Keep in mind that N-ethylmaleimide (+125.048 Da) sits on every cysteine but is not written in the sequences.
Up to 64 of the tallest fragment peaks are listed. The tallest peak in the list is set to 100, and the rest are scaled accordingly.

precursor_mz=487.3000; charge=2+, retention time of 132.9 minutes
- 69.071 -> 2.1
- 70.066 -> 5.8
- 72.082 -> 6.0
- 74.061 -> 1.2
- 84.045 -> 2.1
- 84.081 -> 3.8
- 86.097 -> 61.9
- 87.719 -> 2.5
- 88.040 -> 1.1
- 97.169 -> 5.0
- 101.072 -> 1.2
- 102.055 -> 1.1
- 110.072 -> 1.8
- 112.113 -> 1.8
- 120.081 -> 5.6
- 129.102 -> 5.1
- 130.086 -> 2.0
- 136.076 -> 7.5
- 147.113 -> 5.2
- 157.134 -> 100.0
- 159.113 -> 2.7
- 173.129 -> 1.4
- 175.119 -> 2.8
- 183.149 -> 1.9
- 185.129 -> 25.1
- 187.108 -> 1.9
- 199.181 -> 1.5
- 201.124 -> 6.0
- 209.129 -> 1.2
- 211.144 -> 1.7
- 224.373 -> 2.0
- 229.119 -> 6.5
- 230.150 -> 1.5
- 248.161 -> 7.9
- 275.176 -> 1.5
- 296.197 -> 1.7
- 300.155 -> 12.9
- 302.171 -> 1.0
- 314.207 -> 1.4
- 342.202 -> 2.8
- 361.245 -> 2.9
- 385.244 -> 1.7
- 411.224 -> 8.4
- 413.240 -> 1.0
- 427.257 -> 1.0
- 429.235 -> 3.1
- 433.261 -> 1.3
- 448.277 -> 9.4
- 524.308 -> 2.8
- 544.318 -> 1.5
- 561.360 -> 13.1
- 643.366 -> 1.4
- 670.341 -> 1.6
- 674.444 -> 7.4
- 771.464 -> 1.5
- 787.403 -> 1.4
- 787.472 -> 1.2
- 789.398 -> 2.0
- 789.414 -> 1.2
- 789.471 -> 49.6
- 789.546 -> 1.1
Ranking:
1. AIDIISITK: 99%
Modified residues: none
Molecular formula: C44H80N10O14
Theoretical neutral mass: 972.5855 Da
Precursor mass error: -0.1 ppm
Matched intensity: 80%
Bond coverage: 7 of 8
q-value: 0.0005
Protein: Putative helicase Ski2 (tst, Q9BI21)
Position in protein: 871-879
Neutral mass: 972.585 Da
Labelled peaks:
- 69.071 -> 2.1 = ?
- 70.066 -> 5.8 = ?
- 72.082 -> 6.0 = ?
- 74.061 -> 1.2 = imm(T)
- 84.045 -> 2.1 = ?
- 84.081 -> 3.8 = imm(K-NH3)
- 86.097 -> 61.9 = imm(L/I)
- 87.719 -> 2.5 = ?
- 88.040 -> 1.1 = imm(D)
- 97.169 -> 5.0 = ?
- 101.072 -> 1.2 = ?
- 102.055 -> 1.1 = ?
- 110.072 -> 1.8 = ?
- 112.113 -> 1.8 = ?
- 120.081 -> 5.6 = ?
- 129.102 -> 5.1 = y1-H2O
- 130.086 -> 2.0 = y1-NH3
- 136.076 -> 7.5 = ?
- 147.113 -> 5.2 = y1
- 157.134 -> 100.0 = a2
- 159.113 -> 2.7 = ?
- 173.129 -> 1.4 = internal IS-CO
- 175.119 -> 2.8 = ?
- 183.149 -> 1.9 = ?
- 185.129 -> 25.1 = b2
- 187.108 -> 1.9 = ?
- 199.181 -> 1.5 = ?
- 201.124 -> 6.0 = internal IS
- 209.129 -> 1.2 = ?
- 211.144 -> 1.7 = ?
- 224.373 -> 2.0 = ?
- 229.119 -> 6.5 = internal ID
- 230.150 -> 1.5 = y2-H2O
- 248.161 -> 7.9 = y2
- 275.176 -> 1.5 = ?
- 296.197 -> 1.7 = internal IIS-H2O
- 300.155 -> 12.9 = b3
- 302.171 -> 1.0 = internal SIT
- 314.207 -> 1.4 = internal IIS
- 342.202 -> 2.8 = internal IDI
- 361.245 -> 2.9 = y3
- 385.244 -> 1.7 = a4
- 411.224 -> 8.4 = ?
- 413.240 -> 1.0 = b4
- 427.257 -> 1.0 = ?
- 429.235 -> 3.1 = internal DIIS
- 433.261 -> 1.3 = ?
- 448.277 -> 9.4 = y4
- 524.308 -> 2.8 = ?
- 544.318 -> 1.5 = ?
- 561.360 -> 13.1 = y5
- 643.366 -> 1.4 = ?
- 670.341 -> 1.6 = ?
- 674.444 -> 7.4 = y6
- 771.464 -> 1.5 = y7-H2O
- 787.403 -> 1.4 = ?
- 787.472 -> 1.2 = ?
- 789.398 -> 2.0 = ?
- 789.414 -> 1.2 = ?
- 789.471 -> 49.6 = y7
- 789.546 -> 1.1 = ?

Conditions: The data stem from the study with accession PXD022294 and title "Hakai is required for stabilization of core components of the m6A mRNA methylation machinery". The sample comes from Drosophila melanogaster. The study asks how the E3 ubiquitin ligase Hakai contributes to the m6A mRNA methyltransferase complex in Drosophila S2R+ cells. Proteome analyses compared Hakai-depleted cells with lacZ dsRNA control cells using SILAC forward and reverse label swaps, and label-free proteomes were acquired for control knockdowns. Recorded for this sample: strain: S2R+; material: cells; genotype: control knockdown (lacZ dsRNA). Digestion protease: trypsin. Peptides were fragmented with HCD and the spectra were recorded on Q Exactive Plus.